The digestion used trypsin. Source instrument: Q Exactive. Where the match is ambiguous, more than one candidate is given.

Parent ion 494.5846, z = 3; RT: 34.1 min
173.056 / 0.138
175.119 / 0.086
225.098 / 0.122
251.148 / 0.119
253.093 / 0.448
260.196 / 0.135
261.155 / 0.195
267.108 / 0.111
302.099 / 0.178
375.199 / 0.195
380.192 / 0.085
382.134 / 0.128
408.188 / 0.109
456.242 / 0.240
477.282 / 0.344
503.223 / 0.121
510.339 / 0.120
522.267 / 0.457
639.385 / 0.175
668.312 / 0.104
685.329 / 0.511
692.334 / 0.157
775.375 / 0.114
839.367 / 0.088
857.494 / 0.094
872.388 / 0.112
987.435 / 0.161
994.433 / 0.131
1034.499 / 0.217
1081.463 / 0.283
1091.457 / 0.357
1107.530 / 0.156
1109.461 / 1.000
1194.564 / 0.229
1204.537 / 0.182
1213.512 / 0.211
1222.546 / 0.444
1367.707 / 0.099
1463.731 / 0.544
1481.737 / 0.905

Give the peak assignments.
* 225.098 = a(2)
* 253.093 = b(2)
* 260.196 = y(2)
* 380.192 = int EHI
* 382.134 = b(3)
* 456.242 = y(11)³⁺
* 510.339 = y(4)
* 639.385 = y(5)
* 668.312 = b(11)²⁺
* 857.494 = y(7)
* 1081.463 = a(9)
* 1091.457 = b(9)-H2O
* 1109.461 = b(9)
* 1204.537 = b(10)-H2O
* 1222.546 = b(10)
* 1481.737 = parent

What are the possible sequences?
DHEKDAFEHIIK
Confidence: 0.99
Close rivals: none in contention